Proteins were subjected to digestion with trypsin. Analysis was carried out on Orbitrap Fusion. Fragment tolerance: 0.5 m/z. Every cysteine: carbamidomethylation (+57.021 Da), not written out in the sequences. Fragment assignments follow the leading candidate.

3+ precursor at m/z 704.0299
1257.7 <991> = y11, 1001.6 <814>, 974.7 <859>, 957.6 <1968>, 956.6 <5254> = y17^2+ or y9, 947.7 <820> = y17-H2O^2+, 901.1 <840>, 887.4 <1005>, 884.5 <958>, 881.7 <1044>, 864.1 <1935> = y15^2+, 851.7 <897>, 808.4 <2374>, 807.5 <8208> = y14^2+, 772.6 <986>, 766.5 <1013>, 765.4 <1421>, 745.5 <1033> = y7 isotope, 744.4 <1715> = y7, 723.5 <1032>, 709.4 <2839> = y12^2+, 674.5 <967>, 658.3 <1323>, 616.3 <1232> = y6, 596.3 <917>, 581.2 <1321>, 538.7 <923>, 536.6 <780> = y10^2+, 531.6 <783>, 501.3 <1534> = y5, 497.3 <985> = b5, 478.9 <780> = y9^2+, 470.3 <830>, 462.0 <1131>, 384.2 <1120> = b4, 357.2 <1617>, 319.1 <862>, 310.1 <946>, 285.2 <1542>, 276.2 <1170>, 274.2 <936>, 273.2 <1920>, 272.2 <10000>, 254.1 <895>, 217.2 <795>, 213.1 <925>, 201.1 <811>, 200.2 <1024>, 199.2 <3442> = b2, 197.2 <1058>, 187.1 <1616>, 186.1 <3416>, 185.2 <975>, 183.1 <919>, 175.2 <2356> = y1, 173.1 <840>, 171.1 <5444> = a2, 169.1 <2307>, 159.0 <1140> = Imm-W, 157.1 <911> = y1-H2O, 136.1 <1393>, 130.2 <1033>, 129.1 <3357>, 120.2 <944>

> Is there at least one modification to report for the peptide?
No, none to report.

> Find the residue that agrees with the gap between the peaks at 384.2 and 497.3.
A residue mass of 113.1, that of leucine or isoleucine (L/I), matches the observed gap of 113.1.

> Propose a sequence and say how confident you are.
VVGQIPVCWDPDKDAAIAR, 0.99

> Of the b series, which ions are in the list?
b2, b4 and b5.

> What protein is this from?
Dehydrogenase (MSMEG_1794, A0QTC7), residues 223 to 241; the same sequence is also encoded elsewhere (other genes: 1).

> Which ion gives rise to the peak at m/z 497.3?
It is b5 at m/z 497.3: the first 5 residues (VVGQI), charge 1+.

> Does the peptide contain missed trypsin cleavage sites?
After K13; 1 in total.